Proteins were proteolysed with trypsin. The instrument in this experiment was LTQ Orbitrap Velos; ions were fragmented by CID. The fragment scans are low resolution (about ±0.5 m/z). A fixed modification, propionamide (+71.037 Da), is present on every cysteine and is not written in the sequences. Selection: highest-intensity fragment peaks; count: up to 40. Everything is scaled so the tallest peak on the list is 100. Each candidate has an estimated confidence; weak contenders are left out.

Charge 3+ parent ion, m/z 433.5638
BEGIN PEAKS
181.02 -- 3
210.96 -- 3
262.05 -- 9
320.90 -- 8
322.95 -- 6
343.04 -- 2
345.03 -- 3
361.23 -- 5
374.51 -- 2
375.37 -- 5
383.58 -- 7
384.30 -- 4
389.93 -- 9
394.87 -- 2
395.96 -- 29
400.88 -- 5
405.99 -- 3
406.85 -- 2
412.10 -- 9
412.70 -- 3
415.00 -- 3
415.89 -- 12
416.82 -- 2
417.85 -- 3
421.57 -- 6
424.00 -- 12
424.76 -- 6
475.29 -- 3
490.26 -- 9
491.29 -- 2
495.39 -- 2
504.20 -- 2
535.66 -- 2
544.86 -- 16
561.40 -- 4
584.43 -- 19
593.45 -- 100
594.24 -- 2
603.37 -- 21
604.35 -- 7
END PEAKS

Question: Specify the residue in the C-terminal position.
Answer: K, lysine.

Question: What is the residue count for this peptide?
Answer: The peptide has 11 residues.

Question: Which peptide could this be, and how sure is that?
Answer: IPVHM(ox)TETINK, probability 99%

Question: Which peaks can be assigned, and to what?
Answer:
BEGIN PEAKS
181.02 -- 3 none
210.96 -- 3 none
262.05 -- 9 none
320.90 -- 8 none
322.95 -- 6 none
343.04 -- 2 none
345.03 -- 3 none
361.23 -- 5 none
374.51 -- 2 none
375.37 -- 5 none
383.58 -- 7 none
384.30 -- 4 none
389.93 -- 9 none
394.87 -- 2 none
395.96 -- 29 y10+++
400.88 -- 5 none
405.99 -- 3 none
406.85 -- 2 none
412.10 -- 9 none
412.70 -- 3 b7++
415.00 -- 3 none
415.89 -- 12 none
416.82 -- 2 none
417.85 -- 3 none
421.57 -- 6 none
424.00 -- 12 none
424.76 -- 6 none
475.29 -- 3 y4
490.26 -- 9 none
491.29 -- 2 none
495.39 -- 2 y8++
504.20 -- 2 none
535.66 -- 2 none
544.86 -- 16 y9++
561.40 -- 4 none
584.43 -- 19 y10-H2O++
593.45 -- 100 y10++
594.24 -- 2 none
603.37 -- 21 none
604.35 -- 7 none
END PEAKS